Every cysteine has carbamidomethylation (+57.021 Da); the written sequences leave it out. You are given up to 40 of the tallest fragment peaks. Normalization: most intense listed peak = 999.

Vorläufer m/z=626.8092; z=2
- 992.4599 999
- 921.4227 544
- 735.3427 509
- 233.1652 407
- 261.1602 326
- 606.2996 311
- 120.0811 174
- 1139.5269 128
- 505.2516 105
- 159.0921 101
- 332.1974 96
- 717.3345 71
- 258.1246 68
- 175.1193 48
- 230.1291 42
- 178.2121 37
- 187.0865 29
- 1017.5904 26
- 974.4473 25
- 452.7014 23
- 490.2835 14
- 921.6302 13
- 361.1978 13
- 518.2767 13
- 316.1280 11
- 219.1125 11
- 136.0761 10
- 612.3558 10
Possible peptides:
  LFAWETGSWR | 0.99
Theoretical neutral mass: 1251.6037 Da
Bonds covered: 8 of 9
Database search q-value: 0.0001
Precursor neutral mass: 1251.604 Da
Order not fixed by the main ion series: G7-S8
Annotation:
- 992.4599 999 = y8
- 921.4227 544 = y7
- 735.3427 509 = y6
- 233.1652 407 = a2
- 261.1602 326 = b2
- 606.2996 311 = y5
- 120.0811 174 = imm(F)
- 1139.5269 128 = y9
- 505.2516 105 = y4
- 159.0921 101 = imm(W)
- 332.1974 96 = b3
- 717.3345 71 = y6-18
- 258.1246 68 = internal-AW
- 175.1193 48 = y1
- 230.1291 42 = internal-AW-28
- 178.2121 37 = n/a
- 187.0865 29 = n/a
- 1017.5904 26 = n/a
- 974.4473 25 = y8-18
- 452.7014 23 = y7-17^2
- 490.2835 14 = a4
- 921.6302 13 = n/a
- 361.1978 13 = y2
- 518.2767 13 = b4
- 316.1280 11 = internal-WE
- 219.1125 11 = internal-FA
- 136.0761 10 = n/a
- 612.3558 10 = n/a

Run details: The study's record names Spodoptera frugiperda and Trichoplusia ni. Conditions of this sample: strain: High Five; material: cells; extract: tryptic peptides, high pH reversed-phase prefractionated; method: MaxQuant Andromeda peak list, HCD FTMS. The proteins were cleaved with trypsin. Processing: isotope clusters collapsed and converted to charge 1; other peaks left as measured.